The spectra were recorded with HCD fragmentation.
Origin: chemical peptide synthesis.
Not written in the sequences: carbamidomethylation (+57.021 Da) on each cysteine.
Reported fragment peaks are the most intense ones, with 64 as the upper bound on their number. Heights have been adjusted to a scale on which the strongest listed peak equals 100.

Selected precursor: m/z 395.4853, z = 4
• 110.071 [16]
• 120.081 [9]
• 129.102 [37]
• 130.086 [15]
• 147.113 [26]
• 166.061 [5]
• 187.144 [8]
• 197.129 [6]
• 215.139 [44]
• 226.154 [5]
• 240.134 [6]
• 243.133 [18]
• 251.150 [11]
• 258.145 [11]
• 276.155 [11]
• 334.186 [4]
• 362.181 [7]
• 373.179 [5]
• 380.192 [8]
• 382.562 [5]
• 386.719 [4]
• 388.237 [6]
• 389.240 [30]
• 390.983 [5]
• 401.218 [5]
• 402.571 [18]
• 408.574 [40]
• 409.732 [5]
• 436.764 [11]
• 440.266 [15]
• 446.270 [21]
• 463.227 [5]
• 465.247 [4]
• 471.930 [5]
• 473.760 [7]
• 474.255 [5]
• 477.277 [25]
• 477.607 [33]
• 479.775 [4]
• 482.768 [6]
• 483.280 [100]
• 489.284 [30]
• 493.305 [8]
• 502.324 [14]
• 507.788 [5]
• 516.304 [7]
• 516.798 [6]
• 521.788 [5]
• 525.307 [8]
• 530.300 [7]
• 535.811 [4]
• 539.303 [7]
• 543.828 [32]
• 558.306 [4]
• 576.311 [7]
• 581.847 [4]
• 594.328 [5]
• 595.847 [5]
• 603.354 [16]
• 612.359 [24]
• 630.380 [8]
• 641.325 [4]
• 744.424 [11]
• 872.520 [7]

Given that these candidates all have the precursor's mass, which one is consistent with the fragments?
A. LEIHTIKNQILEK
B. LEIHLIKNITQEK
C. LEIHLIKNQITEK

LEIHTIKNQILEK, option A. For the b and y ions, the match counts are 18 for A, 8 for B and 8 for C.

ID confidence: 99%
Labelled peaks: 110.071 -> immonium H; 129.102 -> y1-H2O; 130.086 -> y1-NH3; 147.113 -> y1; 215.139 -> a2; 243.133 -> b2; 251.150 -> int. IH; 258.145 -> y2-H2O; 276.155 -> y2; 362.181 -> int. EIH-H2O; 380.192 -> int. EIH; 389.240 -> y3; 390.983 -> precursor-H2O 4+; 408.574 -> y10 3+; 436.764 -> y7 2+; 446.270 -> y11 3+; 489.284 -> y12 3+; 493.305 -> y8 2+; 502.324 -> y4; 530.300 -> b9-H2O 2+; 539.303 -> b9 2+; 543.828 -> y9 2+; 576.311 -> b5-H2O; 594.328 -> b5; 595.847 -> b10 2+; 603.354 -> y10-H2O 2+; 612.359 -> y10 2+; 630.380 -> y5; 744.424 -> y6; 872.520 -> y7